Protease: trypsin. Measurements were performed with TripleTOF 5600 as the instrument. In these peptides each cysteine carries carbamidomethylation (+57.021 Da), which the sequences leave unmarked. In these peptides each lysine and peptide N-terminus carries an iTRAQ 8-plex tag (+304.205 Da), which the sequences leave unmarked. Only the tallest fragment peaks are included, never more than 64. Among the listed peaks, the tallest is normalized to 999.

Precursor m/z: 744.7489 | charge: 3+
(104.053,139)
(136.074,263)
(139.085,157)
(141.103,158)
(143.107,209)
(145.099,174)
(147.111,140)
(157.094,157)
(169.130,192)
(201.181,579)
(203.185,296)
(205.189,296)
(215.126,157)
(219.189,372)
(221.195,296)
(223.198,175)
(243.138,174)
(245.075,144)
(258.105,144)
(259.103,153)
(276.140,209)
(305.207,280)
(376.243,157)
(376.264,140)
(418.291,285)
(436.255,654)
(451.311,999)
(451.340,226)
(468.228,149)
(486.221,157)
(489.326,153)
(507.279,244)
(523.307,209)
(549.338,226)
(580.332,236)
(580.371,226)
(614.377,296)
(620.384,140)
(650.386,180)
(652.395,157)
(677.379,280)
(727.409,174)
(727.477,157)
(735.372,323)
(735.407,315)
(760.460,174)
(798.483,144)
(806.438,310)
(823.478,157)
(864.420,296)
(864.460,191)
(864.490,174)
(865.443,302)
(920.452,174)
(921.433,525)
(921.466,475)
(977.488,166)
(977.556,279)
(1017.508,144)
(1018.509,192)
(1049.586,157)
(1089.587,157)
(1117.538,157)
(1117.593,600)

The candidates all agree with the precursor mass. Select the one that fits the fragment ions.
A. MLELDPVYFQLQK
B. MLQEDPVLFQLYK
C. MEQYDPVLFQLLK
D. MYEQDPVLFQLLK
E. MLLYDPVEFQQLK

B, MLQEDPVLFQLYK.

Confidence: 0.99
Fragment matches: 451.311 is y(1) | 614.377 is y(2) | 727.477 is y(3) | 436.255 is b(1) | 549.338 is b(2) | 806.438 is b(4) | 921.466 is b(5) | 1018.509 is b(6) | 1117.593 is b(7) | 1089.587 is a(7) | 486.221 is internal LQED | 104.053 is immonium M | 136.074 is immonium Y